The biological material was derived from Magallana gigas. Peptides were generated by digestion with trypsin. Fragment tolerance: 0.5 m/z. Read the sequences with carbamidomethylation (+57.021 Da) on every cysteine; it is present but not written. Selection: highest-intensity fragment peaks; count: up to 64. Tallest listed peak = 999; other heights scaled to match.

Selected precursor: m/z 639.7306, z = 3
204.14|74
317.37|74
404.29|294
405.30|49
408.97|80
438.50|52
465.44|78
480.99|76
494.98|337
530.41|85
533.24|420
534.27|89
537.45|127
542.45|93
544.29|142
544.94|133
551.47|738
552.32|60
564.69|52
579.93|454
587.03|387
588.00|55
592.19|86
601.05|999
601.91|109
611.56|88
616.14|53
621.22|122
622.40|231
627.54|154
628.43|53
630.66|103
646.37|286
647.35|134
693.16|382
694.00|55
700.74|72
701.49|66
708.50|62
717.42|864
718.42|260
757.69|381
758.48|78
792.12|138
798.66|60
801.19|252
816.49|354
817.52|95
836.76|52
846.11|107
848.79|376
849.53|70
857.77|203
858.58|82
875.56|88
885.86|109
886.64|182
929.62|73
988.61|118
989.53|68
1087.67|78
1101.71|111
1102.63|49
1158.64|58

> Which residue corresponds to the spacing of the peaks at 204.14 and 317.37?
gap=113.23; residue=leucine or isoleucine (L/I); residue mass=113.08

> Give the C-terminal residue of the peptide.
K = lysine.

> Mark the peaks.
[(204.14, "y2 +GK"), (317.37, "y3 +L"), (404.29, "y4 +S"), (533.24, "y5 +E"), (646.37, "y6 +L"), (717.42, "y7 +A"), (816.49, "y8 +V"), (408.97, "y8(2+)"), (929.62, "y9 +L"), (465.44, "y9(2+)"), (846.11, "y16(2+)"), (875.56, "b8"), (438.50, "b8(2+)"), (988.61, "b9 +L"), (494.98, "b9(2+)"), (1101.71, "b10 +L"), (551.47, "b10(2+)"), (601.05, "b11(2+) +V"), (693.16, "b13(2+) +AL"), (757.69, "b14(2+) +E"), (801.19, "b15(2+) +S"), (857.77, "b16(2+) +L"), (885.86, "b17(2+) +G"), (542.45, "b10-18(2+)"), (592.19, "b11-18(2+)"), (792.12, "b15-18(2+)"), (848.79, "b16-18(2+)"), (405.30, "y4+i"), (534.27, "y5+i"), (718.42, "y7+i"), (817.52, "y8+i"), (989.53, "b9+i"), (1102.63, "b10+i")]

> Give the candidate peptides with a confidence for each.
LLLSHTPLLLVALESLGK
Confidence: very strong, 99%
Not ruled out: none in contention